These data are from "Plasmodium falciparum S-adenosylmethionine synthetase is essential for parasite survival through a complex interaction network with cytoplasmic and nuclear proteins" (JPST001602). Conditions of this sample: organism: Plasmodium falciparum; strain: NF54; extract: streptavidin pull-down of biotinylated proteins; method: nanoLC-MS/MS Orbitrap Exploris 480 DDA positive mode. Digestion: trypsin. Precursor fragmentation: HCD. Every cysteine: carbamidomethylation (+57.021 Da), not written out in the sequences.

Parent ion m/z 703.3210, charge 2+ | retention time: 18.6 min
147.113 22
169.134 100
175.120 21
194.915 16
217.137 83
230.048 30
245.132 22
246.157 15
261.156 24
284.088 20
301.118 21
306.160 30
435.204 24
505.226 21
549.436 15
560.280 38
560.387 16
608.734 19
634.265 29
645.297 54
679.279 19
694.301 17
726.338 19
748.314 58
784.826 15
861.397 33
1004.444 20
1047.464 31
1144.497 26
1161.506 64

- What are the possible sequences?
  LMNGEINEDENK
ID confidence: 0.99
Not ruled out: none

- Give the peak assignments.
  147.11 -> y1 | 261.16 -> y2 | 505.23 -> y4 | 634.27 -> y5 | 748.31 -> y6 | 861.40 -> y7 | 1047.46 -> y9 | 1161.51 -> y10 | 245.13 -> b2 | 217.14 -> a2 | 301.12 -> int NGE

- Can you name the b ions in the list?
  b2.

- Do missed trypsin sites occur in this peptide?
  No, none.

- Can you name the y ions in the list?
  y1, y2, y4, y5, y6, y7, y9 and y10.